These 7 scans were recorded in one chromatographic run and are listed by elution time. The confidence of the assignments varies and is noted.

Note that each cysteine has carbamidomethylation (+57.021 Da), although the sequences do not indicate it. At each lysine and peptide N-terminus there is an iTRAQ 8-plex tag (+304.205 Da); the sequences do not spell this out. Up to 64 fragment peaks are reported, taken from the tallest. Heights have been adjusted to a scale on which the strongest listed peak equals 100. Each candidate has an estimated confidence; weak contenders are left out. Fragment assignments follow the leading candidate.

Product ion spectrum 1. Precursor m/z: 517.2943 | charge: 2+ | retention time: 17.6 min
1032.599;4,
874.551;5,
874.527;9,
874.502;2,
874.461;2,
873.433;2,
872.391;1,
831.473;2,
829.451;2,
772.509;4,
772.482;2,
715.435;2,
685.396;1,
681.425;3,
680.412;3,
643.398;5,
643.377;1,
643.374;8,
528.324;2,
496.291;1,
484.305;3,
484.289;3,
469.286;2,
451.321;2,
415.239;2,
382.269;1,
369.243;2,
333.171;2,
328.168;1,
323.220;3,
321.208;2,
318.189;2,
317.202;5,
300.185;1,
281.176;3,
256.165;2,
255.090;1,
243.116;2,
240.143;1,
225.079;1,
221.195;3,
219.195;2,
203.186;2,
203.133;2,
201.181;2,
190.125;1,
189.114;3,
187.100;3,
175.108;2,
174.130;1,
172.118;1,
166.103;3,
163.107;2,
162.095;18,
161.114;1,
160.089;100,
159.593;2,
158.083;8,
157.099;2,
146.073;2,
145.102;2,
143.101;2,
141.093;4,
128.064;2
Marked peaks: none made
Candidate peptides: unknown

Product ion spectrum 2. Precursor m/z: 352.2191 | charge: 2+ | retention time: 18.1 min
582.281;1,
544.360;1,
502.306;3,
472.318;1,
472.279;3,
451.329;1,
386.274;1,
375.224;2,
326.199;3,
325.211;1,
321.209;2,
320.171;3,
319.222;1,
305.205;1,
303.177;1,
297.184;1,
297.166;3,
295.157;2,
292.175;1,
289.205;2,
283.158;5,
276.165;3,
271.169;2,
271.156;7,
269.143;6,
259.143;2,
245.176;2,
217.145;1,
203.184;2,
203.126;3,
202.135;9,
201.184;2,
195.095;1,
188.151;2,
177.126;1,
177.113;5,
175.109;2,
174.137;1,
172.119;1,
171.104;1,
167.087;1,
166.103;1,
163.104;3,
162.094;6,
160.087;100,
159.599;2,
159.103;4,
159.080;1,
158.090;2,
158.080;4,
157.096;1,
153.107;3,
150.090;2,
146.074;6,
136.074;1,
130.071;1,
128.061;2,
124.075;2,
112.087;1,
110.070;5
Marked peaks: none made
Candidate peptides: no confident match

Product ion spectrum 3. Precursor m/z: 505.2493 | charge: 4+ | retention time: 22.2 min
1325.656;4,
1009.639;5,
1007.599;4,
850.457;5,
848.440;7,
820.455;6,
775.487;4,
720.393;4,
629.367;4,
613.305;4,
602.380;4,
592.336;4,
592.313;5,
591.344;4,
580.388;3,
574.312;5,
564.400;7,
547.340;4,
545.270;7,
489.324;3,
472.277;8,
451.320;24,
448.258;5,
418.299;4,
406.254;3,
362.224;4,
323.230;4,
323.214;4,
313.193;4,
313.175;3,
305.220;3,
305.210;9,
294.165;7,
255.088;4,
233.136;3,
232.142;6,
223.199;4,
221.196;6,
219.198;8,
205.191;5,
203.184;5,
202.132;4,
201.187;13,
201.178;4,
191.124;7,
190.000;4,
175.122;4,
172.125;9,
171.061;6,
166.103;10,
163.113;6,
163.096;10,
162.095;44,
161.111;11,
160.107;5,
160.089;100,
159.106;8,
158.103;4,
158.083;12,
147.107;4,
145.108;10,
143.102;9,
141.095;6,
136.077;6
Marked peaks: y1 175.122, y2 232.142, y5 545.270, b8++ 613.305, imm. Y 136.077
Candidate peptides:
  SEYDRGVNTFSPEGR [30%]

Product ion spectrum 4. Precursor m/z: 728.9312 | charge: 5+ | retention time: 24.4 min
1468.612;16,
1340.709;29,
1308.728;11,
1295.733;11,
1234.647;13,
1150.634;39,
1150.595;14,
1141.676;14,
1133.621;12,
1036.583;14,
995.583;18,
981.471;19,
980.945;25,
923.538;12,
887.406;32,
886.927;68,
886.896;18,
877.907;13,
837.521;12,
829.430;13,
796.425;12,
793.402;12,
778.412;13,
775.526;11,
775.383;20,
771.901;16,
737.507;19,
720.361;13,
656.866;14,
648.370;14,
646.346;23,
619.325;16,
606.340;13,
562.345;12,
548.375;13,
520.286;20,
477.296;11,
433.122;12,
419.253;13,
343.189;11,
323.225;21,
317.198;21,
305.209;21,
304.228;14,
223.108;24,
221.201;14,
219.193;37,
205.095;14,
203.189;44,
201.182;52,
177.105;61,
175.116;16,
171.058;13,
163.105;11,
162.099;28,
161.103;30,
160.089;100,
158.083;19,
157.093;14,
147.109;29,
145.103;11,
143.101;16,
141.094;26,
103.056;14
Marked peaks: none made
Candidate peptides: no reliable match

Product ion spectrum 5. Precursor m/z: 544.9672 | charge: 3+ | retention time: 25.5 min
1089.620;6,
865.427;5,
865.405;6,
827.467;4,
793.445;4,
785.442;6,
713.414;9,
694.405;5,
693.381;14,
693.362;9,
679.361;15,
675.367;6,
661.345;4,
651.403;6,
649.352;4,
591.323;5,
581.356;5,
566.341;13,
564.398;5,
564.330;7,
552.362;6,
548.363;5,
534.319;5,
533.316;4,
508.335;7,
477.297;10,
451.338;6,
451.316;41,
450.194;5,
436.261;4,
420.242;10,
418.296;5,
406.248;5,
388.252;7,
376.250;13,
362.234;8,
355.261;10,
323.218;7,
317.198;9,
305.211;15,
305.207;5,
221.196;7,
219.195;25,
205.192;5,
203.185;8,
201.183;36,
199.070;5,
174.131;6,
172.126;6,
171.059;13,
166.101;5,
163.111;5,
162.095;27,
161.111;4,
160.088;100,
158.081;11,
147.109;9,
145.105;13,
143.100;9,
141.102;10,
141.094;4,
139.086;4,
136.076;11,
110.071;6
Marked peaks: y1 451.316, y2 566.341, y3 713.414, y4 827.467, b2 477.297, b3 564.330, b4 693.381, b4-H2O 675.367, cleaved tag 305.211
Candidate peptides:
  TASEINFDK [90%]
Share of listed intensity explained: 18%

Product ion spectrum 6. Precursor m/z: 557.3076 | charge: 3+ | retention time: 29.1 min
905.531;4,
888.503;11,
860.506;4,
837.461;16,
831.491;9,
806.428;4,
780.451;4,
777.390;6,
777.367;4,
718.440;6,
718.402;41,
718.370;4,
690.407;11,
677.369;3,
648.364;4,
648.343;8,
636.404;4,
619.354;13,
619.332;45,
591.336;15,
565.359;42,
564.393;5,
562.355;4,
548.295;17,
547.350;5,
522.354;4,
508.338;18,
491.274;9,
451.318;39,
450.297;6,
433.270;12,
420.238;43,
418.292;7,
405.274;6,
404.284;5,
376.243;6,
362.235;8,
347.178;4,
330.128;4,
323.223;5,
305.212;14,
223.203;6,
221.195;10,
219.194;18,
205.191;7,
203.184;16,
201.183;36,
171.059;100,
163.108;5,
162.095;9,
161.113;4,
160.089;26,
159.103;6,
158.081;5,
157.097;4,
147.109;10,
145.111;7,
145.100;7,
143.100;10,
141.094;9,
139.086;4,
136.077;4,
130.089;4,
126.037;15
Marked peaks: none made
Candidate peptides: no confident match

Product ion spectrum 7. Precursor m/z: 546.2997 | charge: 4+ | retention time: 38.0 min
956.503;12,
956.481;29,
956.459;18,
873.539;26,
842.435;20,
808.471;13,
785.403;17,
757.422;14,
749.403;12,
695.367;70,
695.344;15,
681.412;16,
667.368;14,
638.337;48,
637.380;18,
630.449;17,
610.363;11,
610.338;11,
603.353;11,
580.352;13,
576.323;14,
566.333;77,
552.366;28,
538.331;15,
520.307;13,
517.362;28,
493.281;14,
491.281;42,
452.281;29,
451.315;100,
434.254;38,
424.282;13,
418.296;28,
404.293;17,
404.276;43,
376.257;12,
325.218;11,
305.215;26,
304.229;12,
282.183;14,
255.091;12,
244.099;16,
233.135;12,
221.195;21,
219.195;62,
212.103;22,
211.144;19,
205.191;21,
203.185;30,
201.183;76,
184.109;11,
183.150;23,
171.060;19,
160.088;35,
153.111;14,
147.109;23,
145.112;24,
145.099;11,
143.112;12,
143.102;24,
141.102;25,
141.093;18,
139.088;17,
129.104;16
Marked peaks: y1 451.315, y3 637.380, b1 434.254, b2 491.281, b3 638.337, b4 785.403, b5 842.435, b6 956.481, a4 757.422, internal PLA 282.183
Candidate peptides:
  EGFFGNPLAPNPADK [85%]
Share of listed intensity explained: 22%

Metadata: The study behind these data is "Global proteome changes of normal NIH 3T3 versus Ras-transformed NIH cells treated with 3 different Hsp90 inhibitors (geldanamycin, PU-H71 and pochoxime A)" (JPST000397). The sample was prepared from Mus musculus. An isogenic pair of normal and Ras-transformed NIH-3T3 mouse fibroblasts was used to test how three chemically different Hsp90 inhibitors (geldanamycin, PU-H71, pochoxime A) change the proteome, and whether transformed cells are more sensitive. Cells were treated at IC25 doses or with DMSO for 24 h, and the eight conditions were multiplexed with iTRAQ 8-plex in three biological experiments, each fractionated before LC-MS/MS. Conditions of this sample: material: cultured fibroblast cells; time: 24 h treatment; medium: DMEM with 10% fetal bovine serum; mixed in run: normal NIH-3T3 and Ras-transformed NIH-3T3 cells treated with vehicle (DMSO), geldanamycin, PU-H71 or pochoxime A. The proteins had been digested by trypsin. The instrument used was TripleTOF 5600.